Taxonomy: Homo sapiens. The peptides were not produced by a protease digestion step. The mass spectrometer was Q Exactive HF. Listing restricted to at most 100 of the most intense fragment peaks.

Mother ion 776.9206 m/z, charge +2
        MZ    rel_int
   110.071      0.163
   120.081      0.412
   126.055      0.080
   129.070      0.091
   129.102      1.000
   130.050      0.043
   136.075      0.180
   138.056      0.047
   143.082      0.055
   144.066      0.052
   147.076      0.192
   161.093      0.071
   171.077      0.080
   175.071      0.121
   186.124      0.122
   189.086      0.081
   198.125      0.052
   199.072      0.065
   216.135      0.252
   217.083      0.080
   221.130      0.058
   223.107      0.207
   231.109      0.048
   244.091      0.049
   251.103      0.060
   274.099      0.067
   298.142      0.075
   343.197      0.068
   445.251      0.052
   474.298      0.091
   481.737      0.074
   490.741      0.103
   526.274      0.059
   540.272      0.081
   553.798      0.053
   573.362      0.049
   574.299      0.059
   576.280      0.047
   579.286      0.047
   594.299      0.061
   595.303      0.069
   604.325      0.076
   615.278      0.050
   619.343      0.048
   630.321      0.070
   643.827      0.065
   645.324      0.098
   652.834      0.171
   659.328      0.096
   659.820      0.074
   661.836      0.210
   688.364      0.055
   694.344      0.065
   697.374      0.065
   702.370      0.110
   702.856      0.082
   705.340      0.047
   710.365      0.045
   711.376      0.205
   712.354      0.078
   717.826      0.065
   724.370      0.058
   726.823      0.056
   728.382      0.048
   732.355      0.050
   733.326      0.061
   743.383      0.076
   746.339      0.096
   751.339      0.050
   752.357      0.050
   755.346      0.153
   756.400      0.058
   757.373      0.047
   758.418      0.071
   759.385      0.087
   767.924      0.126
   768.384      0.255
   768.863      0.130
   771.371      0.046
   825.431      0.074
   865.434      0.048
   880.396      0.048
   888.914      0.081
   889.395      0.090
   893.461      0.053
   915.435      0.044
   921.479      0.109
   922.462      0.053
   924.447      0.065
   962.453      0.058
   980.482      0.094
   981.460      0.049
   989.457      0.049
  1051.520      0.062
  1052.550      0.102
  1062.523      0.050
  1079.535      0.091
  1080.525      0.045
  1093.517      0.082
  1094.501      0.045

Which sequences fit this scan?
ESVGKGAVHDVKDVL 99%

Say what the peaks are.
imm. H at 110.07, a2+ at 189.09, b2-H2O+ at 199.07, b2+ at 217.08, b3-H2O+ at 298.14, int(DVK) at 343.20, y4+ at 474.30, b10-H2O++ at 481.74, b10++ at 490.74, b11++ at 540.27, y5+ at 573.36, b12++ at 604.33, y12++ at 619.34, b13-H2O++ at 652.83, b13++ at 661.84, b14-H2O++ at 702.37, b14-NH3++ at 702.86, b14++ at 711.38, b8+ at 728.38, precursor-H2O++ at 767.92, y7+ at 825.43, b10-H2O+ at 962.45, b10+ at 980.48, b11-NH3+ at 1062.52, b11+ at 1079.54

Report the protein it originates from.
Dermcidin (DCD, P81605), residues 92 to 106.